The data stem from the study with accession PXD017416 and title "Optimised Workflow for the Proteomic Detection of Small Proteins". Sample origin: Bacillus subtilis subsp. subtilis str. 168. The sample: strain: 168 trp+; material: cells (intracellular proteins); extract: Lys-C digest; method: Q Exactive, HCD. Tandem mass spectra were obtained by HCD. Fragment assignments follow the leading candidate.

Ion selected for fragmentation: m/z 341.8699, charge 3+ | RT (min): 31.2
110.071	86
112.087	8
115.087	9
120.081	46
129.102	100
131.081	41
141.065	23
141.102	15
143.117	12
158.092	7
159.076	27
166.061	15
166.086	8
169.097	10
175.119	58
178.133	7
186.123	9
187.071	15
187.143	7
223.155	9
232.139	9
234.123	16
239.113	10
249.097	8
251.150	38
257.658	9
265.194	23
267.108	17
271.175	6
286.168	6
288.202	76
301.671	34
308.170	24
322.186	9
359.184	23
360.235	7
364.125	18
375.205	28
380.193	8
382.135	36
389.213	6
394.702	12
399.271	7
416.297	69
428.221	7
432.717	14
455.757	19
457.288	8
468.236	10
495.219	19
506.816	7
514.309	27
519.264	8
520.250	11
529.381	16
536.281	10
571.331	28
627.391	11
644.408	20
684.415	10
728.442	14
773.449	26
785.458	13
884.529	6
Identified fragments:
175.119 y1 +R
288.202 y2 +I
416.297 y3 +K
529.381 y4 +L
265.194 y4++
644.408 y5 +D
773.449 y6 +E
455.757 y7++ +H
251.150 b2 +LH
380.193 b3 +E
495.219 b4 +D
158.092 y1-NH3
271.175 y2-NH3
399.271 y3-NH3
223.155 a2
364.125 internal-HED-H2O
382.135 internal-HED
110.071 Imm-H
112.087 Imm-R-NH3
Top candidate: LHEDLKIR
P(correct): 99%
Other candidates: n/a
Chemical formula: C45H78N14O13
Intensity explained: 42%
Cleavages seen: 7 of 7
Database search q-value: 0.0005
Species: Bacillus subtilis
Stretches of unproven order: none